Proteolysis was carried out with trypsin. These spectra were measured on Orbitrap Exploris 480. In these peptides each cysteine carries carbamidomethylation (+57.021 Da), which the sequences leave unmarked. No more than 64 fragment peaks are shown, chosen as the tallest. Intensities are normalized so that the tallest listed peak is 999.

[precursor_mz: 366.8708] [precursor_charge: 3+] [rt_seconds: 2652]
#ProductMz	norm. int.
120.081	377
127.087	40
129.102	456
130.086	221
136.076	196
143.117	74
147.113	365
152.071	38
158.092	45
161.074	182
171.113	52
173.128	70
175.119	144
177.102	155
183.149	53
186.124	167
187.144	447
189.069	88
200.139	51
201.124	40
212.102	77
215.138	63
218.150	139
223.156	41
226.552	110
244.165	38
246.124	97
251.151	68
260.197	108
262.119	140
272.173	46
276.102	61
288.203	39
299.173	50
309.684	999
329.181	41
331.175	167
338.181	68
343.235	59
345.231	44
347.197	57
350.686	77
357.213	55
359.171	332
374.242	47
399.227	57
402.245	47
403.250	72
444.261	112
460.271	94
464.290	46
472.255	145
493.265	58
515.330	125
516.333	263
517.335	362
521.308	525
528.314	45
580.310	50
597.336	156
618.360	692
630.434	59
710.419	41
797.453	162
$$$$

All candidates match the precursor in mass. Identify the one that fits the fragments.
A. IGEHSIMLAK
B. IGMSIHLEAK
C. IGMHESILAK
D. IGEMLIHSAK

Best fit: B
b and y ions matched to peaks: 4 for A, 11 for B, 6 for C and 4 for D.

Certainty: confident
Peaks accounted for:
| m/z | ion |
|---|---|
| 129.102 | y1-H2O |
| 130.086 | y1-NH3 |
| 143.117 | a2 |
| 147.113 | y1 |
| 171.113 | b2 |
| 200.139 | y2-H2O |
| 201.124 | y2-NH3 |
| 218.150 | y2 |
| 299.173 | y5++ |
| 329.181 | y3-H2O |
| 347.197 | y3 |
| 399.227 | y7++ |
| 460.271 | y4 |
| 493.265 | y9++ |
| 580.310 | y5-NH3 |
| 597.336 | y5 |
| 710.419 | y6 |
| 797.453 | y7 |
Another precursor seems to contribute: IPGGFIK (2+), giving y2 260.197, y4 464.290, b5 472.255, y5 521.308, y6 618.360